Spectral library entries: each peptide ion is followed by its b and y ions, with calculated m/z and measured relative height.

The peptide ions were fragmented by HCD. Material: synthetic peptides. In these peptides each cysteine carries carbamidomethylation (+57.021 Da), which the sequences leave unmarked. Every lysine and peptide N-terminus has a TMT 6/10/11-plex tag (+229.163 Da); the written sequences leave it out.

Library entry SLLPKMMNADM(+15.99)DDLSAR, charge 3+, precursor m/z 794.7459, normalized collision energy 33
175.119 333 y1+
317.202 222 b1+
430.286 333 b2+
446.272 999 y4+
499.344 222 b5++
543.370 555 b3+
561.299 444 y5+
564.864 222 b6++
630.385 222 b7++
687.406 222 b8++
722.925 222 b9++
780.438 888 b10++
823.361 111 y7+
911.469 111 b12++
920.434 222 y14++
968.983 222 b13++

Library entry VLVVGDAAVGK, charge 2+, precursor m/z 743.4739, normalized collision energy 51
329.239 999 b1+
376.276 80 y1+
433.297 190 y2+
442.323 679 b2+
532.366 60 y3+
541.391 230 b3+
603.403 30 y4+
640.460 40 b4+
674.440 30 y5+
697.481 20 b5+
812.508 100 b6+
846.488 10 y7+
883.545 20 b7+

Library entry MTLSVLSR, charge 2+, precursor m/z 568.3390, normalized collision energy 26
175.119 919 y1+
262.151 90 y2+
361.211 480 b1+
375.235 50 y3+
462.258 180 b2+
474.303 50 y4+
561.336 320 y5+
575.342 200 b3+
662.374 360 b4+
674.420 240 y6+
761.443 999 b5+
775.467 729 y7+
874.527 819 b6+
961.559 699 b7+

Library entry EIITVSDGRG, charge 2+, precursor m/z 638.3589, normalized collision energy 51
232.140 220 y2+
289.162 739 y3+
359.213 999 b1+
404.189 30 y4+
472.297 519 b2+
491.221 30 y5+
585.381 200 b3+
590.289 20 y6+
686.429 70 b4+
691.337 20 y7+
804.421 10 y8+

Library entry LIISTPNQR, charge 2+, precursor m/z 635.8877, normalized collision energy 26
175.119 269 y1+
343.254 960 b1+
456.338 768 b2+
514.273 256 y4+
569.422 487 b3+
656.454 230 b4+
702.353 538 y6+
757.502 628 b5+
815.437 807 y7+
928.521 999 y8+
968.598 77 b7+
1096.656 218 b8+

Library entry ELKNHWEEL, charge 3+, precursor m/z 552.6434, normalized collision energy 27
132.102 53 y1+
261.145 39 y2+
390.187 39 y3+
415.281 26 b3++
472.297 105 b2+
540.832 999 b5++
576.266 53 y4+
633.872 250 b6++
698.393 184 b7++
713.325 13 y5+
762.914 39 b8++